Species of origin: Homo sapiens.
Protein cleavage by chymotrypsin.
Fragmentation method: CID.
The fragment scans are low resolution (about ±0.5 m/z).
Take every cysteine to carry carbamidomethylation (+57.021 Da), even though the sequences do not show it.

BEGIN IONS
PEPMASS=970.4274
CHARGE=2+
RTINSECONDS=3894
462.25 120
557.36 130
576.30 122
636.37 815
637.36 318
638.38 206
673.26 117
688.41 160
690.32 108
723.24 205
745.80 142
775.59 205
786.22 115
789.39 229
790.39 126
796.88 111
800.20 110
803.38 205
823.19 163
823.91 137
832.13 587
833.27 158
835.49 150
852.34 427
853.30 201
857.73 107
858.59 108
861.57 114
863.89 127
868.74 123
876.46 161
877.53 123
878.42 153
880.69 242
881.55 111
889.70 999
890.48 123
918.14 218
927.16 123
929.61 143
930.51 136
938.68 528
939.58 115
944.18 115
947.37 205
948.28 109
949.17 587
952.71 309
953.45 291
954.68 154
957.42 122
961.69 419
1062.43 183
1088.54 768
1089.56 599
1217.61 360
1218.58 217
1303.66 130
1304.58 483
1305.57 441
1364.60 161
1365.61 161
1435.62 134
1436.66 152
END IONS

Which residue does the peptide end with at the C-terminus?
Serine [S].

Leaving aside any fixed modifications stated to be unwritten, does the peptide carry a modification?
Modified: yes (oxidation on M11).

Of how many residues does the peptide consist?
17 residues.

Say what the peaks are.
y6+ = 576.30, y7+ +M[+15.9949] = 723.24, y8+ +E = 852.34, b3+ +WCD = 462.25, b6+ +AKQ = 789.39, b7+ +S = 876.46, b9+ +VI = 1088.54, b10+ +E = 1217.61, b11+ +M[+15.9949] = 1364.60, b12+ +A = 1435.62, b14++ +NL = 832.13, b15++ +D = 889.70, b8-H2O+ = 957.42, precursor-H2O++ = 961.69, b6+ 13C = 790.39, y8+ 13C = 853.30, b9+ 13C = 1089.56, b10+ 13C = 1218.58, b11+ 13C = 1365.61

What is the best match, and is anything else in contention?
WCDAKQSVIEM[+15.9949]ANLDGS
Certainty: 99%

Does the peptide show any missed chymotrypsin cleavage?
2; cleavage was missed after W1 and L14.

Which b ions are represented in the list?
b3, b6, b7, b9, b10, b11, b12, b14 and b15.

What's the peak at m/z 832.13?
The peak at m/z 832.13 comes from b14++, that is, the first 14 residues (WCDAKQSVIEMANL), charge 2+.